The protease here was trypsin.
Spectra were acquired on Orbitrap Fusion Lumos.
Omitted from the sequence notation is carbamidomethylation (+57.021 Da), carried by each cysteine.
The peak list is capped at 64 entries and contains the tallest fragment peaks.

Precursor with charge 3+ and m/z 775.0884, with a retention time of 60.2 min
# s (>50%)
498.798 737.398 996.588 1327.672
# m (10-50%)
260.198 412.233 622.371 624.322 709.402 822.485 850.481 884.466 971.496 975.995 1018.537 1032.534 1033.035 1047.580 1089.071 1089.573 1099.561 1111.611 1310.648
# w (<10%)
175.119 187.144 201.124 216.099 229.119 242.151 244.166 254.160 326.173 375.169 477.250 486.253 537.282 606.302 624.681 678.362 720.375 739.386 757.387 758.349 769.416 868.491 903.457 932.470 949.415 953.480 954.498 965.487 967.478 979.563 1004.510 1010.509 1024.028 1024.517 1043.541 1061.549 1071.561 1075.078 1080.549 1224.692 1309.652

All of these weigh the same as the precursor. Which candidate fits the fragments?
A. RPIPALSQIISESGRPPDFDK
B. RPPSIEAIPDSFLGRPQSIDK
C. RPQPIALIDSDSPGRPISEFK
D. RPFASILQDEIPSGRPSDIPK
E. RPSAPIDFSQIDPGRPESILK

Choice E, RPSAPIDFSQIDPGRPESILK. Matched ions (b and y): 2 for A, 2 for B, 2 for C, 3 for D and 19 for E.

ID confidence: almost certain
Marked peaks:
y2 +LK 260.198
y3^2+ +I 187.144
y9 996.588
y9^2+ 498.798
y10 +D 1111.611
y11 +I 1224.692
b2 +RP 254.160
b4 +SA 412.233
b6 +PI 622.371
b7 +D 737.398
b8 +F 884.466
b9 +S 971.496
b9^2+ 486.253
b10 +Q 1099.561
b12 +ID 1327.672
b17^2+ 932.470
b18^2+ +S 975.995
b19^2+ +I 1032.534
b20^2+ +L 1089.071
y9-NH3 979.563
y20-H2O^2+ 1075.078
b7-NH3 720.375
b9-H2O 953.480
b9-H2O^2+ 477.250
b12-H2O 1309.652
b12-NH3 1310.648
b18-NH3^2+ 967.478
b19-NH3^2+ 1024.028
a7 709.402
a10 1071.561
precursor-NH3^3+ 769.416
internal-SI 201.124
internal-SQ 216.099
internal-ID 229.119
internal-QI 242.151
internal-PID 326.173
internal-PGRPE 537.282
b19^2+ iso1 1033.035
b20^2+ iso1 1089.573